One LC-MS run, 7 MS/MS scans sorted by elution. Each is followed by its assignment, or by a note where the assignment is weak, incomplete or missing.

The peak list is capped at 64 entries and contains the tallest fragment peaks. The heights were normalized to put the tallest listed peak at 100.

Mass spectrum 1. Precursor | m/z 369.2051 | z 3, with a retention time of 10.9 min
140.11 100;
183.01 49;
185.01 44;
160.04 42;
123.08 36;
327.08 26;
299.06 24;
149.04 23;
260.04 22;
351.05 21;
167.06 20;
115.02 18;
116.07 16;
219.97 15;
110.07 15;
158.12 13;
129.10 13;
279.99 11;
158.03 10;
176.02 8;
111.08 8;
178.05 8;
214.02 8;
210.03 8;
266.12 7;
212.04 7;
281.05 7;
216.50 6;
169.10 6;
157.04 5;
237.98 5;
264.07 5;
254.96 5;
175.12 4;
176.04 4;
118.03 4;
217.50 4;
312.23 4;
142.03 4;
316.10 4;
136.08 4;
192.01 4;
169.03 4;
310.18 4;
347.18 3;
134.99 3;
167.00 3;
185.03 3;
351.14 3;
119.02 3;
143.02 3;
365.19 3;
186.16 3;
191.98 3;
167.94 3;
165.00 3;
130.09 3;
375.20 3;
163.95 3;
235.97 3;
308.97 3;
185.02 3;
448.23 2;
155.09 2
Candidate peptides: {"HQVTTTKYK": "moderate, 75%"}
Assigned peaks:
imm. H: 110.07
y(1)-H2O: 129.10
y(1)-NH3: 130.09
imm. Y: 136.08
b(2): 266.12
y(2): 310.18
b(3)-H2O: 347.18
b(3): 365.19
b(4)-H2O: 448.23

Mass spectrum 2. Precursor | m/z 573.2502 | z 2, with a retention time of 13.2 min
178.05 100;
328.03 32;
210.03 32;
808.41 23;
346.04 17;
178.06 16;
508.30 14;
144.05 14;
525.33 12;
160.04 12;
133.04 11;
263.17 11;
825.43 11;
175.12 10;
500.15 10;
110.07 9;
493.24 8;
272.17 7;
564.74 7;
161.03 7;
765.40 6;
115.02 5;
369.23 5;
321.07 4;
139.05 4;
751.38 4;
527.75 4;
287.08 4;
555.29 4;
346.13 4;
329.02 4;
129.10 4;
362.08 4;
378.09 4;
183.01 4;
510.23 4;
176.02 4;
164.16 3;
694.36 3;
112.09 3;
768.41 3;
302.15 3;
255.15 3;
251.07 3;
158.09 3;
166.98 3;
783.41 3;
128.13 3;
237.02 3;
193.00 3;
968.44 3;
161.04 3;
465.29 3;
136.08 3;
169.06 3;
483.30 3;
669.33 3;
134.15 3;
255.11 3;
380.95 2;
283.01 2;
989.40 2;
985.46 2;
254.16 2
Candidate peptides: {"C[+57.0215]C[+57.0215]GGGEPRPR": "very high, 99%"}
Chemical formula: C43H72N18O15S2
Assigned peaks:
imm. R-NH3: 112.09
a(1): 133.04
y(1)-NH3: 158.09
y(1): 175.12
y(2)-H2O: 254.16
y(2)-NH3: 255.15
y(2): 272.17
b(2): 321.07
b(3): 378.09
y(9)++: 493.24
y(4)-NH3: 508.30
y(4): 525.33
parent-NH3++: 564.74
y(6)-NH3: 694.36
y(7)-NH3: 751.38
y(7): 768.41
y(8)-NH3: 808.41
y(8): 825.43
y(9)-NH3: 968.44
y(9): 985.46

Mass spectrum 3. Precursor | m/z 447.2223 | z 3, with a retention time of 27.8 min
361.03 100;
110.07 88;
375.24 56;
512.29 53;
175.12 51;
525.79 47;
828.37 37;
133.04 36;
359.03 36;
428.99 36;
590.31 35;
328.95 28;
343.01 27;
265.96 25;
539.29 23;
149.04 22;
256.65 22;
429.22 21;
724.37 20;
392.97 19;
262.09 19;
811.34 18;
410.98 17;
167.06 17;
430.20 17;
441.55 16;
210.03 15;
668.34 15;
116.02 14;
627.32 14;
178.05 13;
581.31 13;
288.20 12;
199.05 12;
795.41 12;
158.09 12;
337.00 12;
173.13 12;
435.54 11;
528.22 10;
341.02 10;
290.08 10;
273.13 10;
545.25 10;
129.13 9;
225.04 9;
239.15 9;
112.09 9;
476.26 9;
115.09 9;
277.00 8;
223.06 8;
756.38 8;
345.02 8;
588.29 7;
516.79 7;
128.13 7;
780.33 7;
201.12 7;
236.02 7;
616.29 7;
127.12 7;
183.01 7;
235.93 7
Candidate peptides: {"C[+57.0215]EVRAPDHSLR": "very high, 99%"}
Chemical formula: C54H90N20O18S
Assigned peaks:
imm. H: 110.07
imm. R-NH3: 112.09
a(1): 133.04
y(1)-NH3: 158.09
int SL-CO: 173.13
y(1): 175.12
int SL: 201.12
y(4)++: 256.65
a(2): 262.09
b(4)++: 273.13
y(2): 288.20
b(2): 290.08
y(3): 375.24
parent-NH3+++: 441.55
y(8)++: 476.26
y(4): 512.29
y(9)-H2O++: 516.79
y(9)++: 525.79
b(4)-NH3: 528.22
b(4): 545.25
y(10)-H2O++: 581.31
a(5): 588.29
y(10)++: 590.31
b(5): 616.29
y(5): 627.32
y(6): 724.37
y(7): 795.41
b(7)-NH3: 811.34
b(7): 828.37

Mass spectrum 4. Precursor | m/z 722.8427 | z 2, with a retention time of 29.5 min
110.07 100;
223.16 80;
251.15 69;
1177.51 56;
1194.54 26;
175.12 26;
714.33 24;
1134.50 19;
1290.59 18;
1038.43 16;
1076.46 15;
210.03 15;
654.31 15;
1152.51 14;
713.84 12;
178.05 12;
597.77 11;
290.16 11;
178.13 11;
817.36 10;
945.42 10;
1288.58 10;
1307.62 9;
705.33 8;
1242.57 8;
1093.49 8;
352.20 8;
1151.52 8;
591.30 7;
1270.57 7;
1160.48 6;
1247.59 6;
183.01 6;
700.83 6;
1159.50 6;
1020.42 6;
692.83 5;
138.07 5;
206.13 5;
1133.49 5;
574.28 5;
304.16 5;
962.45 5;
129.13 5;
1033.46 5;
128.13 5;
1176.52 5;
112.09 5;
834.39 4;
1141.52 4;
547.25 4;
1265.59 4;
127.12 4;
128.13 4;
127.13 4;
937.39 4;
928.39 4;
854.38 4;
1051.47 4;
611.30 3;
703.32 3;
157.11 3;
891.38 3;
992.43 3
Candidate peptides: {"HLTMQNEMRER": "very high, 99%"}
Chemical formula: C57H97N21O19S2
Assigned peaks:
imm. H: 110.07
imm. R-NH3: 112.09
y(1)-H2O: 157.11
y(1): 175.12
a(2): 223.16
b(2): 251.15
y(2): 304.16
b(3): 352.20
y(8)++: 547.25
y(4)-NH3: 574.28
y(4): 591.30
y(9)++: 597.77
b(5): 611.30
y(10)++: 654.31
y(5)-NH3: 703.32
parent-H2O++: 713.84
parent-NH3++: 714.33
y(6)-NH3: 817.36
y(6): 834.39
b(7): 854.38
y(7)-NH3: 945.42
y(7): 962.45
y(8)-NH3: 1076.46
y(8): 1093.49
b(9): 1141.52
y(9)-H2O: 1176.52
y(9)-NH3: 1177.51
y(9): 1194.54
a(10): 1242.57
b(10): 1270.57
y(10)-NH3: 1290.59
y(10): 1307.62

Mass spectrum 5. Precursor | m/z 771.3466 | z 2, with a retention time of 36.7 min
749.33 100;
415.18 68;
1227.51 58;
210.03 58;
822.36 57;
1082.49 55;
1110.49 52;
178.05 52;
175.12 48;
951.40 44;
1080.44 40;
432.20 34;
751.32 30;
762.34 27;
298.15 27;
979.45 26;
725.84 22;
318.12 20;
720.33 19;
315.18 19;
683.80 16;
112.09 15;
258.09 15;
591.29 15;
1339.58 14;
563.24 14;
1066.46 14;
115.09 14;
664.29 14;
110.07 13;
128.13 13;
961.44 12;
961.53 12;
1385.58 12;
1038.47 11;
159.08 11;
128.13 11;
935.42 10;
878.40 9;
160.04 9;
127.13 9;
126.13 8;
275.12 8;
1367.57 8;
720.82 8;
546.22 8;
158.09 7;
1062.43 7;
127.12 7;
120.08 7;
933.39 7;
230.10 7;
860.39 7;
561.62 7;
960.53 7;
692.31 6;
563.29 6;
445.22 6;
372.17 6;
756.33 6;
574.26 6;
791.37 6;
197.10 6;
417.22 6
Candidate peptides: {"TGRFEEASTMPC[+57.0215]R": "very high, 99%"}
Chemical formula: C62H100N20O22S2
Assigned peaks:
imm. R-NH3: 112.09
imm. F: 120.08
y(1)-NH3: 158.09
b(2): 159.08
y(1): 175.12
int PC[+57.0215]-CO: 230.10
int PC[+57.0215]: 258.09
b(3)-NH3: 298.15
b(3): 315.18
y(2)-NH3: 318.12
y(3)-NH3: 415.18
y(3): 432.20
b(4)-NH3: 445.22
y(4)-NH3: 546.22
y(4): 563.24
a(5): 563.29
b(5)-NH3: 574.26
b(5): 591.29
y(5): 664.29
y(11)-NH3++: 683.80
y(11)++: 692.31
b(6): 720.33
y(12)++: 720.82
y(6): 751.32
parent-H2O++: 762.34
b(7): 791.37
y(7): 822.36
b(8)-H2O: 860.39
b(8): 878.40
y(8)-H2O: 933.39
y(8): 951.40
b(9)-H2O: 961.44
b(9): 979.45
y(9)-H2O: 1062.43
y(9): 1080.44
a(10): 1082.49
b(10): 1110.49
y(10): 1227.51
a(12): 1339.58
b(12): 1367.57

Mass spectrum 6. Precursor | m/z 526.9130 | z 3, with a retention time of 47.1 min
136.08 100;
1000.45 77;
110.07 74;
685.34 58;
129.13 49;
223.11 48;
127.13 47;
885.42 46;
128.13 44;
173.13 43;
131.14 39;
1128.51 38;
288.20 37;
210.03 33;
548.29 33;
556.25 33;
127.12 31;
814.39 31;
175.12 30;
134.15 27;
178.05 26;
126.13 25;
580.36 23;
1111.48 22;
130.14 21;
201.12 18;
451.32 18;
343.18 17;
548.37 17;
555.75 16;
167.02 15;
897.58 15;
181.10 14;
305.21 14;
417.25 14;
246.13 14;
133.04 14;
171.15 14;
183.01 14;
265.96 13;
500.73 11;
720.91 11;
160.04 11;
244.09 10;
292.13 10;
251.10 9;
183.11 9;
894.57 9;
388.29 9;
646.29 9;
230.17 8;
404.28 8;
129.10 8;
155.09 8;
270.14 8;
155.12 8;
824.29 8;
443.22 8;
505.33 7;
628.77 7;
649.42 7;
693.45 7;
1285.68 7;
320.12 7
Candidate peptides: {"LSSYQDAEHMEIR": "very high, 99%"}
Chemical formula: C66H103N19O24S
Assigned peaks:
imm. H: 110.07
imm. Y: 136.08
a(2): 173.13
y(1): 175.12
b(2)-H2O: 183.11
b(2): 201.12
int SY-CO: 223.11
int QD: 244.09
int SY: 251.10
b(3)-H2O: 270.14
y(2): 288.20
int YQ: 292.13
y(5)++: 343.18
y(3): 417.25
y(7)++: 443.22
y(8)++: 500.73
y(4): 548.29
y(9)-H2O++: 555.75
y(9)-NH3++: 556.25
y(10)++: 646.29
y(5): 685.34
y(6): 814.39
y(7): 885.42
y(8): 1000.45
y(9)-NH3: 1111.48
y(9): 1128.51

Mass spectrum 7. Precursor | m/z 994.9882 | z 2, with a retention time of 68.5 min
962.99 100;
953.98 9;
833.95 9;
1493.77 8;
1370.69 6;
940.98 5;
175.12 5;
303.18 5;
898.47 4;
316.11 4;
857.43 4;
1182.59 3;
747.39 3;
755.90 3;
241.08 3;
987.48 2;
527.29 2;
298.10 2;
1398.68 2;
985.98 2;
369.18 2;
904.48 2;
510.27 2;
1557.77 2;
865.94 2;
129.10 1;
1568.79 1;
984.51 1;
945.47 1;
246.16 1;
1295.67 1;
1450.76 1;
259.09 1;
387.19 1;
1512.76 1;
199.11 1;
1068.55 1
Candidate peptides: {"EEGVPTLWRGC[+57.0215]IPTM[+15.9949]AR": "high, 90%"}
Chemical formula: C85H137N25O26S2
Assigned peaks:
y(1): 175.12
b(2)-H2O: 241.08
y(2): 246.16
b(2): 259.09
b(3)-H2O: 298.10
b(3): 316.11
y(5)-CH4SO: 527.29
y(15)-CH4SO++: 833.95
y(15)-NH3++: 857.43
y(15)++: 865.94
parent-CH4SO++: 962.99
parent-H2O++: 985.98
b(9): 1068.55
a(12): 1370.69
b(12): 1398.68
y(13)-NH3: 1557.77

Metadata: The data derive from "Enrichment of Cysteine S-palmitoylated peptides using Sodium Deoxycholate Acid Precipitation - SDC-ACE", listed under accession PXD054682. The study's record names Acyrthosiphon pisum and Mus musculus. Experimental condition: material: tissue membrane protein fraction (pooled TMT mix of six tissues); tmt channels: kidney, heart, brain, liver, brown adipose tissue, white adipose tissue (2 replicates each), tissue mixture; extract: SDC-ACE enriched de-palmitoylated peptides; method: TMTpro labelling, high pH RP fractionation, Orbitrap Exploris 480, HCD; fraction: high pH fraction 01. The digesting enzyme was trypsin. Fragmentation was carried out by HCD.